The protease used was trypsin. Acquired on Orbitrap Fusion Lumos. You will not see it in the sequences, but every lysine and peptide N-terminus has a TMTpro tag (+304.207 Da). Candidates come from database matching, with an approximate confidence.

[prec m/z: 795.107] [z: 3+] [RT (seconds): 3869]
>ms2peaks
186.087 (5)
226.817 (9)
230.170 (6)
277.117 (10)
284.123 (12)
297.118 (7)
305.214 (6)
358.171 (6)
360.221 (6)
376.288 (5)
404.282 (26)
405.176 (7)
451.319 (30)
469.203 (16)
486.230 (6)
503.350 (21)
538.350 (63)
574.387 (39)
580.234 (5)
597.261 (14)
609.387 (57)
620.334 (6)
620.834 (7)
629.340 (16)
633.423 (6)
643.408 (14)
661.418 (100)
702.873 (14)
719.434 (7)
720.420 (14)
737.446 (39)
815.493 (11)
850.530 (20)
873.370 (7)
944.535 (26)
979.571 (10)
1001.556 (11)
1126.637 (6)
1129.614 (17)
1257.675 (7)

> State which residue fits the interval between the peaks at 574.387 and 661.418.
The two peaks differ by 87.031; this matches serine (S), residue mass 87.032.

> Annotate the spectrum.
m/z 661.418: b4+
m/z 538.350: y2+
m/z 609.387: y3+
m/z 574.387: b3+
m/z 737.446: y4+
m/z 451.319: y1+
m/z 944.535: b7+
m/z 404.282: b1+
m/z 503.350: b2+
m/z 850.530: y5+
m/z 1129.614: b9+
m/z 469.203: internal-PGQ[Deamidated]GQ
m/z 720.420: y4-NH3+
m/z 643.408: b4-H2O+
m/z 597.261: internal-PGQ[Deamidated]GQQ
m/z 284.123: internal-PGQ[Deamidated]
m/z 815.493: b6+
m/z 1001.556: b8+
m/z 979.571: y6+
m/z 277.117: internal-FE
m/z 1257.675: b10+
m/z 405.176: internal-QFE
m/z 719.434: y4-H2O+
m/z 360.221: y4-H2O++
m/z 633.423: a4+
m/z 1126.637: y7+
m/z 305.214: tag ion
m/z 186.087: internal-GQ
m/z 376.288: a1+

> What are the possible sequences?
VVASPGQ[Deamidated]GQQFEIQASK
Confidence: confident

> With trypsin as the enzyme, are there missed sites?
None present.

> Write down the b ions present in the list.
b1, b2, b3, b4, b6, b7, b8, b9 and b10.

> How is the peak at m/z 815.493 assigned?
m/z 815.493 is assigned as b6+, that is, the first 6 residues (VVASPG), charge 1+.